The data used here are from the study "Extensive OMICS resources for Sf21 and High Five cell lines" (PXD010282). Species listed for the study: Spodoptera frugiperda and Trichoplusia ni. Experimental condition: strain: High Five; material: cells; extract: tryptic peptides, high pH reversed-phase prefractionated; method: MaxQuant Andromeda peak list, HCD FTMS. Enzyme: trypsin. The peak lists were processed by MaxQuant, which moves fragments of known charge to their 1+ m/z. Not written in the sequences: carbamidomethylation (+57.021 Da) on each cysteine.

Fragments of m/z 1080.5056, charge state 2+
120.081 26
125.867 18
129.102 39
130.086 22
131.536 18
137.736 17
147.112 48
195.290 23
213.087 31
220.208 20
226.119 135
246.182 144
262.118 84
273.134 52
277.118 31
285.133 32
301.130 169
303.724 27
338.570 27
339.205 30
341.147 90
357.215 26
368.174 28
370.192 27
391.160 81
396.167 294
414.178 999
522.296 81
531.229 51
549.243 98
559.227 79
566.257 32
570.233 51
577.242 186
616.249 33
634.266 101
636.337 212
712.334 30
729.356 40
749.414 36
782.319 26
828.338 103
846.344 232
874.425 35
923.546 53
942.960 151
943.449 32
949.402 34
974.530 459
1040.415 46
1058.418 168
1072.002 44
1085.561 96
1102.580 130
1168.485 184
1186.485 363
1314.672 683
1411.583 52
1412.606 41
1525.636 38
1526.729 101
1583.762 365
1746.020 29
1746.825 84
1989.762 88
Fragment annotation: {"147.112": "y1 +K", "246.182": "y2 +V", "522.296": "y4 +FE", "636.337": "y5 +N", "749.414": "y6 +I", "974.530": "y8 +PQ", "1102.580": "y9 +Q", "1314.672": "y11 +PD", "1526.729": "y13 +PD", "1583.762": "y14 +G", "1746.825": "y15 +Y", "277.118": "b2 +EF", "414.178": "b3 +H", "577.242": "b4 +Y", "634.266": "b5 +G", "846.344": "b7 +PD", "1058.418": "b9 +PD", "1186.485": "b10 +Q", "1411.583": "b12 +PQ", "129.102": "y1-18", "130.086": "y1-17", "357.215": "y3-18", "1085.561": "y9-17", "396.167": "b3-18", "559.227": "b4-18", "616.249": "b5-18", "828.338": "b7-18", "1040.415": "b9-18", "1168.485": "b10-18", "949.402": "b16-17^2", "549.243": "a4", "1072.002": "prec-17^2", "213.087": "int(PD)", "226.119": "int(QP)", "262.118": "int(NF)", "273.134": "int(HY-28)", "285.133": "int(FH)", "301.130": "int(HY)", "339.205": "int(PQI)", "341.147": "int(PDQ)", "391.160": "int(NFE)", "566.257": "int(PDQPQ)", "729.356": "int(PQINFE)", "120.081": "Imm-F"}
Leading candidate: EFHYGPDPDQPQINFEVK
Estimated confidence: 0.99
Modified residues: none
Elemental formula: C99H138N24O31
Calculated monoisotopic mass: 2158.9960 Da
Mass error: +0.3 ppm
Explained intensity: 88%
Bonds covered: 12 of 17
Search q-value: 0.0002
Stretches of unproven order: E1-F2, P6-D7, P8-D9, P11-Q12, F15-E16